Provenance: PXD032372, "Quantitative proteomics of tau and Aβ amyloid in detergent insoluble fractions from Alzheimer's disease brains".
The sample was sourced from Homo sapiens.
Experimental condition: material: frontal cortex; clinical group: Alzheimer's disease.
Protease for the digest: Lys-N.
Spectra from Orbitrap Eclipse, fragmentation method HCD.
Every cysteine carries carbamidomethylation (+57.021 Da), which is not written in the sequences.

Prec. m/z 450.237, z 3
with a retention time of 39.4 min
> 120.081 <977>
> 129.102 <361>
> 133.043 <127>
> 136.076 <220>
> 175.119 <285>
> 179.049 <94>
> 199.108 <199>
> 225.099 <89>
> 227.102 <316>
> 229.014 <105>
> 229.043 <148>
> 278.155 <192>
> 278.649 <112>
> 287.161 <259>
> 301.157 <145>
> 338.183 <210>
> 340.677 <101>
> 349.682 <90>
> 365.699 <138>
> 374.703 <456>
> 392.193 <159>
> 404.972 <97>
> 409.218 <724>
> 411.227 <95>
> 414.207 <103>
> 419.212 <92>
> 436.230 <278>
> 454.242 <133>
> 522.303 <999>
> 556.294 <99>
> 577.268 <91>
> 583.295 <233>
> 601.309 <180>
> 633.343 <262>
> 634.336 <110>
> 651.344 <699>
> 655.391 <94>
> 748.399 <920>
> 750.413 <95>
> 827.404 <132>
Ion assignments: 175.12 [y1], 338.18 [y2], 409.22 [y3], 522.30 [y4], 651.34 [y5], 748.40 [y6], 374.70 [y6²⁺], 454.24 [b4], 601.31 [b5], 301.16 [b5²⁺], 349.68 [b6²⁺], 827.40 [b7], 414.21 [b7²⁺], 392.19 [y3-NH3], 633.34 [y5-H2O], 365.70 [y6-H2O²⁺], 199.11 [b2-NH3], 436.23 [b4-H2O], 583.30 [b5-H2O], 340.68 [b6-H2O²⁺], 225.10 [int(SH)], 227.10 [int(PE)], 120.08 [Imm-F], 136.08 [Imm-Y]
Peptide matches:
1. KSHTFPELAYR: 99%
PTMs: none
Explained intensity: 79%
Cleavages seen: 7 of 10
Neutral mass: 1347.689 Da